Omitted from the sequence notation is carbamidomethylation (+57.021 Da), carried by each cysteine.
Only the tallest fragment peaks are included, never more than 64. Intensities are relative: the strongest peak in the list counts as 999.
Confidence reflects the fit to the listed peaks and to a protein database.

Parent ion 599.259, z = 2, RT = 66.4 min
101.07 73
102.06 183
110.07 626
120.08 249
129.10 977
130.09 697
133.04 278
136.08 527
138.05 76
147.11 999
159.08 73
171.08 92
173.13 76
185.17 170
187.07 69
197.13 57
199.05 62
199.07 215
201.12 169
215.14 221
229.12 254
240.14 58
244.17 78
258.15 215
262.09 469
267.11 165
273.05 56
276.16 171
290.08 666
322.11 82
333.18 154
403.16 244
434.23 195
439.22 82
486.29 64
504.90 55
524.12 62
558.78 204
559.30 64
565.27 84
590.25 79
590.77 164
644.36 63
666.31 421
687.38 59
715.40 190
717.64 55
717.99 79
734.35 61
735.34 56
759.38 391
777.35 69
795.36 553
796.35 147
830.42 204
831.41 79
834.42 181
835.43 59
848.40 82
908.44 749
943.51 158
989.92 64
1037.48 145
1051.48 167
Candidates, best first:
1. CELETMTGEK (0.99)
Share of listed intensity explained: 55%
Observed mass: 1196.503 Da
Order not fixed by the main ion series: none
Ion assignments:
102.06 → imm E
129.10 → y1-H2O
130.09 → y1-NH3
133.04 → a1
147.11 → y1
159.08 → int TG
187.07 → int GE
258.15 → y2-H2O
262.09 → a2
276.16 → y2
290.08 → b2
333.18 → y3
403.16 → b3
434.23 → y4
565.27 → y5
590.25 → p-H2O^2
666.31 → y6
777.35 → y7-H2O
795.36 → y7
908.44 → y8
1037.48 → y9

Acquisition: The sample analysed here came from Homo sapiens. Experimental condition: method: Q Exactive, LC-MS/MS. MS2 fragmentation method: HCD.